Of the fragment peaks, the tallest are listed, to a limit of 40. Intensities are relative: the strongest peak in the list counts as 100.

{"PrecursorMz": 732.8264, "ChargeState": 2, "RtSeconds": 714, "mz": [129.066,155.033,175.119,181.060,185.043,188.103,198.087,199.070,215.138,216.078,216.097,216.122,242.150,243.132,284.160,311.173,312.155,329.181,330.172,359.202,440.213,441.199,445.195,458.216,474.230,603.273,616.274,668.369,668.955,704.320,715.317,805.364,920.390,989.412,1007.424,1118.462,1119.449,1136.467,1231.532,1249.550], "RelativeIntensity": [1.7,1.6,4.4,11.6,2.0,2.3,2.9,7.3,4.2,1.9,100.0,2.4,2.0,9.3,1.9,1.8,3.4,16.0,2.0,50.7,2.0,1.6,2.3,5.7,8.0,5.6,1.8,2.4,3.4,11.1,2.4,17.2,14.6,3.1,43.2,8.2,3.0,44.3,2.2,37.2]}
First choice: SQIESDTTEDPSR (99%)
Mods: none
Formula: C57H93N17O28
Error: +0.4 ppm
Assignments: y1 175.119 | y3 359.202 | y4 474.230 | y5 603.273 | y6 704.320 | y7 805.364 | y8 920.390 | y9 1007.424 | y10 1136.467 | y11 1249.550 | b2 216.097 | b3 329.181 | y9-H2O 989.412 | y10-H2O 1118.462 | y10-NH3 1119.449 | y11-H2O 1231.532 | y11-H2O(2+) 616.274 | b2-H2O 198.087 | b2-NH3 199.070 | b3-H2O 311.173 | b3-NH3 312.155 | b4-H2O 440.213 | b4-NH3 441.199 | a2 188.103 | int IE-CO 215.138 | int QI 242.150 | int IE 243.132 | int IESD 445.195

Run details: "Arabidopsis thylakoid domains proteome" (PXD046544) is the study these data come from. In terms of species, the sample is from Arabidopsis thaliana. The sample: strain: Col-0; genotype: wild type; material: thylakoid stroma lamellae fraction. Protease used: trypsin. The measurements used Q Exactive as the mass spectrometer and HCD for fragmentation.